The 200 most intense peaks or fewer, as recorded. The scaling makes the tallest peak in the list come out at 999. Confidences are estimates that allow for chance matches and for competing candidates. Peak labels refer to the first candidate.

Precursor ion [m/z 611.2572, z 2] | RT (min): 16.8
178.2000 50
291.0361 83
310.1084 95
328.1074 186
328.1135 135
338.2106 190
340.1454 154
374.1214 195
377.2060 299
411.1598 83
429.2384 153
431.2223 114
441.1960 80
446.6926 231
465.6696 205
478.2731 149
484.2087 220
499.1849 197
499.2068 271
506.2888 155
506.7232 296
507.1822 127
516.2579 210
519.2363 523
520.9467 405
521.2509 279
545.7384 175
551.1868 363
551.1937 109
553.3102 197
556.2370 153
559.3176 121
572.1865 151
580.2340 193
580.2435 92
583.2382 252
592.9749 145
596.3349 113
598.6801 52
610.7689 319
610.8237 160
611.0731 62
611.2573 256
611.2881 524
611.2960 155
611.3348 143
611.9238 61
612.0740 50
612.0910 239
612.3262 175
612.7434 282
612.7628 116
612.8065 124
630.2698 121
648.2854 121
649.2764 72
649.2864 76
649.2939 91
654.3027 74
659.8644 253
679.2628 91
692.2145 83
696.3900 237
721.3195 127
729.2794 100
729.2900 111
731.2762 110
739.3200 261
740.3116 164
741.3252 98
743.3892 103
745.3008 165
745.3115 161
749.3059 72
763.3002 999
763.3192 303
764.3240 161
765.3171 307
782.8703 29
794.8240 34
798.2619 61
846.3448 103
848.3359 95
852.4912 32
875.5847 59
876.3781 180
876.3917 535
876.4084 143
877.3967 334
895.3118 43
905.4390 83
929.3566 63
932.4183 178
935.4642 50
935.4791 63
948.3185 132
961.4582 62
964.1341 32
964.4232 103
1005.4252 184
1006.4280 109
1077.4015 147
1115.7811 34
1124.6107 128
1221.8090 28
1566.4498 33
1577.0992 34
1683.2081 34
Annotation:
- y_4, 519.2363
- y_5 +E, 648.2854
- y_6 +D, 763.3192
- y_7 +L, 876.3917
- y_8 +E, 1005.4252
- y_5-H2O, 630.2698
- y_6-H2O, 745.3008
- b_3-H2O, 328.1135
- b_4-H2O, 441.1960
- precursor++, 611.2573
- y_5 isotope, 649.2864
- y_5 isotope, 649.2939
- y_6 isotope, 764.3240
- y_7 isotope, 877.3967
- y_8 isotope, 1006.4280
Candidate: ESELDEEDQK, 0.99
Calculated monoisotopic mass: 1220.5045 Da
Intensity explained: 18%
Cleavages seen: 5 of 9
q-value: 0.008
Species: Candidatus Lokiarchaeum
Order not shown by the fragments: E1-S2, E7-K10

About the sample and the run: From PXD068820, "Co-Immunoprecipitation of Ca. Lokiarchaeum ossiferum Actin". This sample is of Candidatus Lokiarchaeum ossiferum origin. Sample details: material: formaldehyde-crosslinked cell lysate; treatment: anti-Lokiactin antibody pull-down; extract: immunoprecipitation, on-bead digest. Enzyme: trypsin. Spectra were acquired on timsTOF HT.